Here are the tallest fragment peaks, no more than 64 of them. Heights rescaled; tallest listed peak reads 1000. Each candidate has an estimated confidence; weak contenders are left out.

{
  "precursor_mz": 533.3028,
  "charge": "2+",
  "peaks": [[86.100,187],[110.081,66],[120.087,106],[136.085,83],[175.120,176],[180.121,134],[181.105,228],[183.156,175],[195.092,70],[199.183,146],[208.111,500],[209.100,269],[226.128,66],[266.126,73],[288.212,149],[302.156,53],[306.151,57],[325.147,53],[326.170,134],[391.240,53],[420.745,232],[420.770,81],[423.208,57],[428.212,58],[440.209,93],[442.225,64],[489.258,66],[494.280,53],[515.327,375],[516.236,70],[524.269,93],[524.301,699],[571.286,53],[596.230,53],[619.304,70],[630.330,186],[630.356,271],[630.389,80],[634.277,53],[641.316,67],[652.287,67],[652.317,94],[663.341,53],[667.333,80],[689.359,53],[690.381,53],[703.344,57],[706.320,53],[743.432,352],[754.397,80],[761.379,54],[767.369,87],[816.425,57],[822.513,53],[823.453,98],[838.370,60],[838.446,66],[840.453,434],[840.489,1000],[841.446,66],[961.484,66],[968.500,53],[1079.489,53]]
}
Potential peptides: {"QPPIDNIIR": 0.99}
Calculated mass: 1064.5978 Da | Error: -6.4 ppm | Explained intensity: 47% | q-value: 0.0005 | Protein's organism: Homo sapiens | Measured neutral mass: 1064.591 Da | Order not shown by the fragments: Q1-P2, N6-I8
Interpreted peaks: 840.489 y7; 524.301 prec-H2O^2; 208.111 b2-H2O; 515.327 y4; 743.432 y6; 630.356 y5; 420.745 y7^2; 175.120 y1; 326.170 internal PID; 823.453 y7-NH3; 440.209 internal PIDN; 306.151 b3-NH3; 761.379 b7-NH3

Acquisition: Organism(s): Homo sapiens. Sample conditions: strain: induced pluripotent stem cell line 606A1, passage 46; material: cell lysate. Cleavage enzyme: trypsin. Measurements were performed with TripleTOF 5600 as the instrument.